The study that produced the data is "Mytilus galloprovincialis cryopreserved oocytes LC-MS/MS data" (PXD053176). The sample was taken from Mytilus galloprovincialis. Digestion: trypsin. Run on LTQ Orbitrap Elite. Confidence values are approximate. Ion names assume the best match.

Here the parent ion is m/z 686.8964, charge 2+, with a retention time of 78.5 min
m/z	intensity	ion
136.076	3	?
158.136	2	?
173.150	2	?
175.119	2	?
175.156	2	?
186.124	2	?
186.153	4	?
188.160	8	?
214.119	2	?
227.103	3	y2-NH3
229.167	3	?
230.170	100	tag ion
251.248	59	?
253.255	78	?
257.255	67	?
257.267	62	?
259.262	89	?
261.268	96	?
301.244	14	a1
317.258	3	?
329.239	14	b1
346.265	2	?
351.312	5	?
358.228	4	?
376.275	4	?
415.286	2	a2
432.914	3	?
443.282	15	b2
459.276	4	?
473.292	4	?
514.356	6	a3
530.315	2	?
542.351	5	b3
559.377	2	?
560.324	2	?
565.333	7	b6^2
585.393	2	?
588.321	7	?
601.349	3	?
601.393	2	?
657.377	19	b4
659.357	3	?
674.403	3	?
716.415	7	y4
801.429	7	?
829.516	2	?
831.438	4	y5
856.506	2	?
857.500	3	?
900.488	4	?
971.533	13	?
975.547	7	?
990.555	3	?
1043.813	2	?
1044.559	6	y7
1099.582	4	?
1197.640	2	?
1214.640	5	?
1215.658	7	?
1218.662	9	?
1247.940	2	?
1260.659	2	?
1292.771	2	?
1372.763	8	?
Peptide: [TMT6plex]-VNVDK[TMT6plex]DQP
Confidence: 90%
Alternative assignments: n/a
Modifications: a TMT 6/10/11-plex tag on the N-terminus and a TMT 6/10/11-plex tag on K5
Intensity explained: 24%
Bond coverage: 5 of 7
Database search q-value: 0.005
Organism: Mytilus galloprovincialis
Observed mass: 1371.778 Da
Stretches of unproven order: K5-D6, Q7-P8